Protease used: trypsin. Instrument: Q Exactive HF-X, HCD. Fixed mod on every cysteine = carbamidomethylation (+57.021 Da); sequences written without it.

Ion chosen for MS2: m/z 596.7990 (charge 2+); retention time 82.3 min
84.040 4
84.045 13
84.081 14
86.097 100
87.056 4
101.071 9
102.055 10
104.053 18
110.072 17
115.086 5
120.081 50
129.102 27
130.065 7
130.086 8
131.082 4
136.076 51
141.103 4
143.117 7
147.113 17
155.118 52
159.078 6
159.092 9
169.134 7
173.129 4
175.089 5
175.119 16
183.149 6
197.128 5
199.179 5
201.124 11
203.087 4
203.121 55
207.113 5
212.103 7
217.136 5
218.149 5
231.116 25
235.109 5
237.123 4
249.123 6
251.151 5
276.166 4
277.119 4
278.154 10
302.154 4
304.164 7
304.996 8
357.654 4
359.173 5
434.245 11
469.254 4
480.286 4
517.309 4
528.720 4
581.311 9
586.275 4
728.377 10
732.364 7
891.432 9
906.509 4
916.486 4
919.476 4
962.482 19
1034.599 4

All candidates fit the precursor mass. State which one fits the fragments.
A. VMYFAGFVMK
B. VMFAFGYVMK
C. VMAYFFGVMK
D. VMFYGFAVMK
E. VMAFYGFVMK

Option: C; peptide: VMAYFFGVMK.

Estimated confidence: 99%
What each peak is: immonium K-NH3 = 84.081; immonium M = 104.053; immonium F = 120.081; y1-H2O = 129.102; y1-NH3 = 130.086; immonium Y = 136.076; y1 = 147.113; a2 = 203.121; b2 = 231.116; y2 = 278.154; b3 = 302.154; FGV internal = 304.164; y4 = 434.245; y5 = 581.311; y6 = 728.377; y7 = 891.432; y8 = 962.482